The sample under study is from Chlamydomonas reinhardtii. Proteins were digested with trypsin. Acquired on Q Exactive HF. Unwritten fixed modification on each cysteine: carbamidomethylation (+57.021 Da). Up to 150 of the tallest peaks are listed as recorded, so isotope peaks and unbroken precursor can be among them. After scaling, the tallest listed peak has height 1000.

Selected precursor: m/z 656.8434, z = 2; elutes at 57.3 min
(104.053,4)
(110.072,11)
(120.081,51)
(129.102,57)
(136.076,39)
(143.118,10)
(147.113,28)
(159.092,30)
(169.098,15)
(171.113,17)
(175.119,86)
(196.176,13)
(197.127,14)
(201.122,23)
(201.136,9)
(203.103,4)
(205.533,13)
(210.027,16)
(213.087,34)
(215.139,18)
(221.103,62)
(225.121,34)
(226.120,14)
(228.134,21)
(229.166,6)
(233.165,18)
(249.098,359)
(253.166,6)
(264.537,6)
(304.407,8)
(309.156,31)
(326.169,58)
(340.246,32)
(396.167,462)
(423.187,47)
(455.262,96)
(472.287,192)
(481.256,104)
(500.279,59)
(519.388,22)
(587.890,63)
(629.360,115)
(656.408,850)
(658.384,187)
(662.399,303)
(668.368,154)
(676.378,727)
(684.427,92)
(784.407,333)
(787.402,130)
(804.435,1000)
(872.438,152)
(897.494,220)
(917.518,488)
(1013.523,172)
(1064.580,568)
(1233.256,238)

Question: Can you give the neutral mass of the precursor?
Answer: Take the m/z, subtract 1.00728, multiply what remains by 2, and you get 1311.672 Da.

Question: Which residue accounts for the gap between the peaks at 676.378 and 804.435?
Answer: The gap equals 128.057 and corresponds to glutamine (Q), which has a residue mass of 128.059.

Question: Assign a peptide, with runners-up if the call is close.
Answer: (pyro)-QHFIQGFPSIR (99%)

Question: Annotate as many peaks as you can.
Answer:
m/z 175.119: y(1)
m/z 472.287: y(4)
m/z 676.378: y(6)
m/z 804.435: y(7)
m/z 917.518: y(8)
m/z 1064.580: y(9)
m/z 249.098: b(2)
m/z 396.167: b(3)
m/z 455.262: y(4)-17
m/z 787.402: y(7)-17
m/z 221.103: a(2)
m/z 201.122: int(SI)
m/z 110.072: imm(H)
m/z 120.081: imm(F)

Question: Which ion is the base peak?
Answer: The peak at m/z 804.435 is the ion y(7), which here means the last 7 residues (QGFPSIR), charge 1+.